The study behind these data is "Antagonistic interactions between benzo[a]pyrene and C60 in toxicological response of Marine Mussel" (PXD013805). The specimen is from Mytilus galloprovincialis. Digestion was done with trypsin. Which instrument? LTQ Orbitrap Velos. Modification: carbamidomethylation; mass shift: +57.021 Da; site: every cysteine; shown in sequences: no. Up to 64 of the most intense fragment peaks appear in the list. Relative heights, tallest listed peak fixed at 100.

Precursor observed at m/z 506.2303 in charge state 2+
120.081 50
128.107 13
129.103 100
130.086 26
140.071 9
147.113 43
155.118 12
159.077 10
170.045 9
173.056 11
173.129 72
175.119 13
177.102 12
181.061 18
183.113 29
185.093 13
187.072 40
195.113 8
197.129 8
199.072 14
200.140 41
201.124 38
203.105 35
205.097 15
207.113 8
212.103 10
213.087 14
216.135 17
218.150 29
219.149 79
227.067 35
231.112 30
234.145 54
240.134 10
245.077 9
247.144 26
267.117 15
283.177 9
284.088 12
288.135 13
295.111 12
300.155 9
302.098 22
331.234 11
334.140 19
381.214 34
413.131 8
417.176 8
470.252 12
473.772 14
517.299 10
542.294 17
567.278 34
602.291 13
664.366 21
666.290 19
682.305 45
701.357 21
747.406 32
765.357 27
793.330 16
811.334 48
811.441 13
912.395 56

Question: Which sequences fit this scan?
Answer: VTEDGEFSK
Probability correct: 0.99
Close rivals: none in contention

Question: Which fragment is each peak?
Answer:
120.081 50 immonium F
128.107 13 unassigned
129.103 100 y1-H2O
130.086 26 y1-NH3
140.071 9 unassigned
147.113 43 y1
155.118 12 unassigned
159.077 10 unassigned
170.045 9 unassigned
173.056 11 unassigned
173.129 72 a2
175.119 13 unassigned
177.102 12 unassigned
181.061 18 unassigned
183.113 29 b2-H2O
185.093 13 unassigned
187.072 40 unassigned
195.113 8 unassigned
197.129 8 unassigned
199.072 14 unassigned
200.140 41 unassigned
201.124 38 b2
203.105 35 unassigned
205.097 15 unassigned
207.113 8 unassigned
212.103 10 unassigned
213.087 14 unassigned
216.135 17 y2-H2O
218.150 29 unassigned
219.149 79 unassigned
227.067 35 unassigned
231.112 30 unassigned
234.145 54 y2
240.134 10 unassigned
245.077 9 unassigned
247.144 26 unassigned
267.117 15 unassigned
283.177 9 unassigned
284.088 12 int. EDG-H2O
288.135 13 unassigned
295.111 12 unassigned
300.155 9 unassigned
302.098 22 int. EDG
331.234 11 unassigned
334.140 19 int. GEF
381.214 34 y3
413.131 8 unassigned
417.176 8 unassigned
470.252 12 unassigned
473.772 14 unassigned
517.299 10 unassigned
542.294 17 unassigned
567.278 34 y5
602.291 13 unassigned
664.366 21 unassigned
666.290 19 unassigned
682.305 45 y6
701.357 21 unassigned
747.406 32 unassigned
765.357 27 unassigned
793.330 16 y7-H2O
811.334 48 unassigned
811.441 13 unassigned
912.395 56 y8

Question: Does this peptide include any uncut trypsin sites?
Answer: Zero missed sites.

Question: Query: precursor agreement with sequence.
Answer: We calculate m/z 506.2351, so the error is -9.5 ppm.

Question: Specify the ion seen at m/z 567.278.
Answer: The m/z 567.278 peak is y5, meaning the last 5 residues (GEFSK), charge 1+.

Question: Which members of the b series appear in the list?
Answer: b2.